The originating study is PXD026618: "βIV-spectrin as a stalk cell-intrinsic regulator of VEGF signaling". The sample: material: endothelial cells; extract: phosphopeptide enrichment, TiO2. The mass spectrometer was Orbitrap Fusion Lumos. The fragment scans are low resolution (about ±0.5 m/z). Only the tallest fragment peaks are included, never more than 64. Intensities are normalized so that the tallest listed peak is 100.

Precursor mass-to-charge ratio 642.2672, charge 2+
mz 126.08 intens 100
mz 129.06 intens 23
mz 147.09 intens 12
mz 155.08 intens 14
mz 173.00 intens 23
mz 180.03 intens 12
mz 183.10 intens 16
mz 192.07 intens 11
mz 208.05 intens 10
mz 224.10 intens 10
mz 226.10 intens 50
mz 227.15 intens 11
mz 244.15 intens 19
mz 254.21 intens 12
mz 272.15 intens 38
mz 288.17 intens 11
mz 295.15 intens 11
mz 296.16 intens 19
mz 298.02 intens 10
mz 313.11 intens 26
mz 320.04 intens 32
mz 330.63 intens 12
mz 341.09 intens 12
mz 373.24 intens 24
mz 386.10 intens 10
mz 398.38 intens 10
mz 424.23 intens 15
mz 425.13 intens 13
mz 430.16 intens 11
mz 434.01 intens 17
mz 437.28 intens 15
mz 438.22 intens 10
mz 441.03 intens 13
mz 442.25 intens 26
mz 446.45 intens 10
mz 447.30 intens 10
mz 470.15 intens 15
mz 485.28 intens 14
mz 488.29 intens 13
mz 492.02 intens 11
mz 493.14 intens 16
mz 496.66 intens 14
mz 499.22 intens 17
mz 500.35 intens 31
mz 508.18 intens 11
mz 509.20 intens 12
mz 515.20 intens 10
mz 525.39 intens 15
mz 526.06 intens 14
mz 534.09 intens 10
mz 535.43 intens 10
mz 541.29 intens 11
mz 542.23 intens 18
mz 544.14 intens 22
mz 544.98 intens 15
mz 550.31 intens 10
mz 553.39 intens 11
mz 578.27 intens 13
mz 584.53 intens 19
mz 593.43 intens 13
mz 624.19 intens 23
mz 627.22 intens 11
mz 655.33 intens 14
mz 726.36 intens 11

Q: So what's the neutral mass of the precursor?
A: 1282.520 Da, obtained as 2 × (m/z − 1.00728).

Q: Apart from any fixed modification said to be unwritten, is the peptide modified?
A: Yes - phosphorylation on T9.

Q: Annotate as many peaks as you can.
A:
  147.09 y1 +K
  173.00 b2 +DG
  244.15 b3 +A
  341.09 b4 +P
  544.14 y6-H3PO4
  155.08 b2-H2O
  226.10 b3-H2O
  624.19 b7-H2O or y6-H2O
  593.43 parent-H3PO4²⁺

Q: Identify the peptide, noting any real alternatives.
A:
1. DGAPGFPGT(ph)EGAK: 0.99

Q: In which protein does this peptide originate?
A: Collagen alpha-3(IV) chain (Col4a3, Q9QZS0), residues 302 to 314.

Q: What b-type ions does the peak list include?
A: b2, b3 and b4.

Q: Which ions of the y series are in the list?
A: y1.

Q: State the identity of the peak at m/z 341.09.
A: m/z: 341.09 | Ion: b4 | Description: the first 4 residues (DGAP), charge 1+